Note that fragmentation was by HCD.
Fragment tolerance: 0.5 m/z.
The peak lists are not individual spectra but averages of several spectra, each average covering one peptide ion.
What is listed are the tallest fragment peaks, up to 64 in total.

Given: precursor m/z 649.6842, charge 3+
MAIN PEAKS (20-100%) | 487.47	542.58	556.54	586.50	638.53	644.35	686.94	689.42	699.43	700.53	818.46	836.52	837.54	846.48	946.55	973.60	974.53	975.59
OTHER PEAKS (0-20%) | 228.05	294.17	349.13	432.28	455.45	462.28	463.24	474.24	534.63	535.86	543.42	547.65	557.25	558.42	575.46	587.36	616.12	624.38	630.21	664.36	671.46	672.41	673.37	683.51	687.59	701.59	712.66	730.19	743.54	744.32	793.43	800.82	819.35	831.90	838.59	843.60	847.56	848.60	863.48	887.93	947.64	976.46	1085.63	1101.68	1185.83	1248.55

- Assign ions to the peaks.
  {"y3": 349.13, "y4": 462.28, "y5": 575.46, "y6": 689.42, "y7": 836.52, "y8": 973.60, "y8(2+)": 487.47, "y9": 1101.68, "y10": 1248.55, "y14(2+)": 831.90, "b4": 455.45, "b6": 699.43, "b7": 846.48, "b8": 974.53, "b9(2+)": 556.54, "b10(2+)": 630.21, "b11(2+)": 686.94, "b12(2+)": 743.54, "b14(2+)": 843.60, "y5-NH3 or a5": 558.42, "a6 or y6-H2O": 671.46, "y7-H2O or a7": 818.46, "y4+i": 463.24, "b6+i": 700.53, "y7+i": 837.54, "b7+i": 847.56}

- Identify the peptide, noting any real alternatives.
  {"RQIGMIFQHFNLLSSR": 0.99}